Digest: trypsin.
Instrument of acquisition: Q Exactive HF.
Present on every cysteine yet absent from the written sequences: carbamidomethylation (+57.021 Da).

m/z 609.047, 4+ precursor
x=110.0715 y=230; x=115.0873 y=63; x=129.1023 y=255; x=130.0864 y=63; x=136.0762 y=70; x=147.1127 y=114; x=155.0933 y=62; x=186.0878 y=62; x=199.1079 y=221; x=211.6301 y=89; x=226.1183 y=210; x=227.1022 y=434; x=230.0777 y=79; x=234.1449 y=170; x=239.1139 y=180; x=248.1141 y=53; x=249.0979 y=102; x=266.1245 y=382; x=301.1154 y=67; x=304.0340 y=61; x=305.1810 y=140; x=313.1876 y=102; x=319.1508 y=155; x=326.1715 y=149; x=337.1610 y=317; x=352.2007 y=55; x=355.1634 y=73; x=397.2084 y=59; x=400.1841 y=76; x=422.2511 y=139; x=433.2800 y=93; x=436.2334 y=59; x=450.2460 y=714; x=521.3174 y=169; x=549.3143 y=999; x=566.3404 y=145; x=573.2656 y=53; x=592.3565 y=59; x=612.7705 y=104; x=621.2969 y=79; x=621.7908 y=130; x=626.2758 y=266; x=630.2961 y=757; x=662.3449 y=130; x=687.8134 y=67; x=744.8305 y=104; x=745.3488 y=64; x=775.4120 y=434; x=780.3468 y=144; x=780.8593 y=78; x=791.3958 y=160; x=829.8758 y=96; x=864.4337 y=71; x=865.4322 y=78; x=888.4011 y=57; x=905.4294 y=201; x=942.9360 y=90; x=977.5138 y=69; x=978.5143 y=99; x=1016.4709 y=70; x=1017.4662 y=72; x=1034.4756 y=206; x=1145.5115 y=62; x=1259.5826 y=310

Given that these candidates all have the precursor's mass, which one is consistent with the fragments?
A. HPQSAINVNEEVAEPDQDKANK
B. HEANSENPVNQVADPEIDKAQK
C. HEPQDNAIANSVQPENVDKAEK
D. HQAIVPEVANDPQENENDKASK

The answer is D, HQAIVPEVANDPQENENDKASK.

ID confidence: 0.99
Labelled peaks: 549.3143: b5 | 630.2961: y11^2+ | 450.2460: b4 | 775.4120: b7 | 227.1022: internal PE | 266.1245: b2 | 337.1610: b3 | 1259.5826: y11 | 626.2758: internal PEVAND | 129.1023: y1-18 | 110.0715: imm. H | 199.1079: internal PE-28 | 226.1183: internal PQ | 1034.4756: y9 | 905.4294: y8 | 234.1449: y2 | 521.3174: a5 | 791.3958: y7 | 319.1508: b3-18 | 326.1715: internal VPE | 780.3468: y14^2+ | 305.1810: y3 | 422.2511: a4 | 662.3449: y6 | 621.7908: y11-17^2+ | 147.1127: y1 | 744.8305: y13^2+ | 249.0979: b2-17 | 313.1876: internal QAI | 829.8758: y15^2+ | 433.2800: y4 | 942.9360: y17^2+ | 230.0777: internal ND | 621.2969: y11-18^2+ | 400.1841: internal VAND | 355.1634: internal PQE | 1017.4662: y9-18 isotope | 1016.4709: y9-18 | 301.1154: internal AND | 687.8134: y12^2+ | 130.0864: y1-17 | 186.0878: internal AN | 1145.5115: y10-17 | 397.2084: internal PEVA | 888.4011: y8-17 | 248.1141: b2-18